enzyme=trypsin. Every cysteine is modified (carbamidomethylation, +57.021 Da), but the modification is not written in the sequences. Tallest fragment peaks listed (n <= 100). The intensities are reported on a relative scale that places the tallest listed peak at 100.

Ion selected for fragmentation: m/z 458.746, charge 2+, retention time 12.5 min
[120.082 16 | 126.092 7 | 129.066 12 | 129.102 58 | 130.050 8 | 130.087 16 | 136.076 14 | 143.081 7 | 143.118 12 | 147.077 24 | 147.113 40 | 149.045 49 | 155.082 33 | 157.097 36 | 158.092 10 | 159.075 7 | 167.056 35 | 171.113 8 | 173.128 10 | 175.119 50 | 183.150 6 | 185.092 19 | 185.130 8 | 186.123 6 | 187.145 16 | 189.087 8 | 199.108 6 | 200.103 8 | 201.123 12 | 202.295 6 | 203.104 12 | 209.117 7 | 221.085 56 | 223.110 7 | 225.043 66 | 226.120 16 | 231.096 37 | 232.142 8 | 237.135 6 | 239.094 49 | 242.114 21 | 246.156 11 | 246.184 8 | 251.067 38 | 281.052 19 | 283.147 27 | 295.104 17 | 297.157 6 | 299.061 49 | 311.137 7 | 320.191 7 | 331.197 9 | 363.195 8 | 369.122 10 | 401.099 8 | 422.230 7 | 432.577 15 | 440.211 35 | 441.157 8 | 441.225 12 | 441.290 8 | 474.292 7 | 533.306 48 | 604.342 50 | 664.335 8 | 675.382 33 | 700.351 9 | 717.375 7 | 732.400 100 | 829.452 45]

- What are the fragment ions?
  - 175.119: y1
- 363.195: y3
- 533.306: y5
- 604.342: y6
- 675.382: y7
- 732.400: y8
- 829.452: y9
- 185.092: b2
- 242.114: b3
- 158.092: y1-NH3
- 157.097: a2
- 200.103: int. GAA
- 226.120: int. PGA
- 297.157: int. PGAA

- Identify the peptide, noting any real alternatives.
  SPGAAGLTSR
P(correct): 99%

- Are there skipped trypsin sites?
  No missed cleavages.

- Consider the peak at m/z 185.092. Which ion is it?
  m/z 185.092: b2, the first 2 residues (SP), charge 1+.